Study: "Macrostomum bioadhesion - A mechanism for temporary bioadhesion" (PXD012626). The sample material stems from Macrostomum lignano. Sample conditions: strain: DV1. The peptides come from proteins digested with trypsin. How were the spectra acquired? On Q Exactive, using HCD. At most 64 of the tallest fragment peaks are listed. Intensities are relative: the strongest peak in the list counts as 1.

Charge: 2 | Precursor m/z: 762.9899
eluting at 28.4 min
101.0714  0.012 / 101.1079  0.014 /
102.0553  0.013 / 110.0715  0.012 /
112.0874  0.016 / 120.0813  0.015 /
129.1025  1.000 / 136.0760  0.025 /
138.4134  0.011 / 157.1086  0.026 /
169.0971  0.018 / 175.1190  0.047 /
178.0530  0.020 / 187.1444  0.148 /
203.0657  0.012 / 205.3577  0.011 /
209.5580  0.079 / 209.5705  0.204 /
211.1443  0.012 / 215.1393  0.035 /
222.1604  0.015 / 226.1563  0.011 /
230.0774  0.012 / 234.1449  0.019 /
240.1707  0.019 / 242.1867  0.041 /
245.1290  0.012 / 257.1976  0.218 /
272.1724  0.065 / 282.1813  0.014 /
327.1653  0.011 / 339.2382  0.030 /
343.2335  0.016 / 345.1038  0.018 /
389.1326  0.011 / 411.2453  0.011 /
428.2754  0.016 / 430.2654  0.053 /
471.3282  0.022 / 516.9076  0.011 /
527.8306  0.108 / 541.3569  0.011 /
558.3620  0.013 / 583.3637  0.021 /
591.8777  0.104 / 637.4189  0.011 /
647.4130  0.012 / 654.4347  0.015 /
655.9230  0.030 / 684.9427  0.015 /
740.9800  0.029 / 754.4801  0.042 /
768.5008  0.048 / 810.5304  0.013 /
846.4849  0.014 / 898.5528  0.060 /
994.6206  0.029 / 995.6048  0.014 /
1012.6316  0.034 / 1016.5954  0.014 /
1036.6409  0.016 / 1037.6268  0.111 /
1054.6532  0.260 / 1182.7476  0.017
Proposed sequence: TLKKPFGVLIRPR
Reliability: 99%
Modifications: none | Elemental formula: C72H125N21O15 | Theoretical neutral mass: 1523.9664 Da | Precursor error: -0.8 ppm | Explained intensity: 35% | Cleavages seen: 9 of 12
Fragment ions:
m/z 101.1079: immonium K
m/z 112.0874: immonium R-NH3
m/z 120.0813: immonium F
m/z 157.1086: y1-H2O
m/z 175.1190: y1
m/z 187.1444: a2
m/z 215.1393: b2
m/z 272.1724: y2
m/z 343.2335: b3
m/z 411.2453: y3-NH3
m/z 428.2754: y3
m/z 471.3282: b4
m/z 527.8306: y9 2+
m/z 541.3569: y4
m/z 583.3637: y10-NH3 2+
m/z 591.8777: y10 2+
m/z 637.4189: y5-NH3
m/z 647.4130: y11-NH3 2+
m/z 654.4347: y5
m/z 655.9230: y11 2+
m/z 754.4801: precursor-NH3 2+
m/z 810.5304: y7
m/z 1037.6268: y9-NH3
m/z 1054.6532: y9
m/z 1182.7476: y10